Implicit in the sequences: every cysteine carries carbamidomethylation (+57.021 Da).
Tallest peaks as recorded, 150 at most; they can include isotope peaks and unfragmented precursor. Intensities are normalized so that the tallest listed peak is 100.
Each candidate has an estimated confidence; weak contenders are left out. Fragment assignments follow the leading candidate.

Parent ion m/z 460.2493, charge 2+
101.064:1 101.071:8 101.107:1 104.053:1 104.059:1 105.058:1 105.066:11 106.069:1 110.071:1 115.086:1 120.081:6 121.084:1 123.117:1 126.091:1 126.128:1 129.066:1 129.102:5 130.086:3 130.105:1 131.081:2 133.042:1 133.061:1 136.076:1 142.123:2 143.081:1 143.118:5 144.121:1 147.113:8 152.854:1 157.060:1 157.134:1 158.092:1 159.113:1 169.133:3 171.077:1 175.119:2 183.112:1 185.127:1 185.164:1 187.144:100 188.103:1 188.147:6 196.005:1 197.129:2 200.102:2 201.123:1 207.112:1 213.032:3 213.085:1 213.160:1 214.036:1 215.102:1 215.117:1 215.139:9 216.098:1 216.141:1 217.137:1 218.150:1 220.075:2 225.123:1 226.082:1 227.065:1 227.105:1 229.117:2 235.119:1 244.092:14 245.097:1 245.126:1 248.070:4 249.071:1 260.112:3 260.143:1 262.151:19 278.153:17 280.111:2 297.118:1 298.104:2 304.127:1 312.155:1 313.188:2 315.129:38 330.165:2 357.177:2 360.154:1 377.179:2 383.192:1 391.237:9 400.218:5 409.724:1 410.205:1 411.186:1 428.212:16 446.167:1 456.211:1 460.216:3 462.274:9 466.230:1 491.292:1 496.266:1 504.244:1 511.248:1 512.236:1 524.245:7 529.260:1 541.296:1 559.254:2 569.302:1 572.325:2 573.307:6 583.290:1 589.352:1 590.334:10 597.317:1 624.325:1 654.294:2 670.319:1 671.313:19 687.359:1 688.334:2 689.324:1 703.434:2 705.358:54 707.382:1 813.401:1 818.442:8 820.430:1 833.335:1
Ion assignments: 147.113 y_1 +K; 278.153 y_2 +M; 391.237 y_3 +I; 462.274 y_4 +A; 590.334 y_5 +Q; 705.358 y_6 +D; 818.442 y_7 +L; 409.724 y_7++; 215.139 b_2 +TL; 330.165 b_3 +D; 529.260 b_5 +QA; 129.102 y_1-H2O; 130.086 y_1-NH3; 260.143 y_2-H2O; 573.307 y_5-NH3; 688.334 y_6-NH3; 197.129 b_2-H2O; 312.155 b_3-H2O; 511.248 b_5-H2O; 512.236 b_5-NH3; 187.144 a_2; 157.134 internal-AI-CO; 185.127 internal-AI; 200.102 internal-QA; 201.123 internal-LD-CO; 216.098 internal-DQ-CO; 229.117 internal-LD; 244.092 internal-DQ; 313.188 internal-QAI; 315.129 internal-DQA; 357.177 internal-LDQ; 428.212 internal-LDQA; 101.071 Imm-Q; 101.107 Imm-K; 104.053 Imm-M; 130.105 y_1-H2O iso1; 188.147 a_2 iso1; 216.141 b_2 iso1; 245.097 internal-DQ iso1
Shortlist:
- TLDQAIMK: confident, 99%
Molecular formula: C39H70N10O13S; Calculated mass: 918.4845 Da; Explained intensity: 69%; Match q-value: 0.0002; Precursor neutral mass: 918.484 Da; Order not shown by the fragments: none

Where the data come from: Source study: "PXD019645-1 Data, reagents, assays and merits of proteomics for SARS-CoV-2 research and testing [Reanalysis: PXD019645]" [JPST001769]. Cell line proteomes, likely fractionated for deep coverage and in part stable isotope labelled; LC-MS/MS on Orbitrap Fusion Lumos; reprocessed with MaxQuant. The protease here was trypsin. For these measurements the instrument was Orbitrap Fusion Lumos.